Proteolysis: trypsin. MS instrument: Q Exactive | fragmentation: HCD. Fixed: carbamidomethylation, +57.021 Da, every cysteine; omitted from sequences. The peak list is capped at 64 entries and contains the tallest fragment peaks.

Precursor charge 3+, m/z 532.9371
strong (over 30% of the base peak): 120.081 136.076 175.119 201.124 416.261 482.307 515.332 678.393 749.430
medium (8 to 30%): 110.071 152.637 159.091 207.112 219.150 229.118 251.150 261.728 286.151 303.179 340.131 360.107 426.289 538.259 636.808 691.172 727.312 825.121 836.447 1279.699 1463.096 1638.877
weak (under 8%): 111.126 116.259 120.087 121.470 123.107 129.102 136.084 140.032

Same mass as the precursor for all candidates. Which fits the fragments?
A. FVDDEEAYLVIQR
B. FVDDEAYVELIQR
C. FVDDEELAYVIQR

C
b and y ions that find a matching peak: 4 for A, 3 for B and 6 for C.

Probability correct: 0.99
Fragment assignments: 175.119 (y1+), 303.179 (y2+), 416.261 (y3+), 515.332 (y4+), 678.393 (y5+), 749.430 (y6+), 286.151 (y2-NH3+), 219.150 (a2+), 360.107 (int. DDE), 120.081 (imm. F), 136.076 (imm. Y)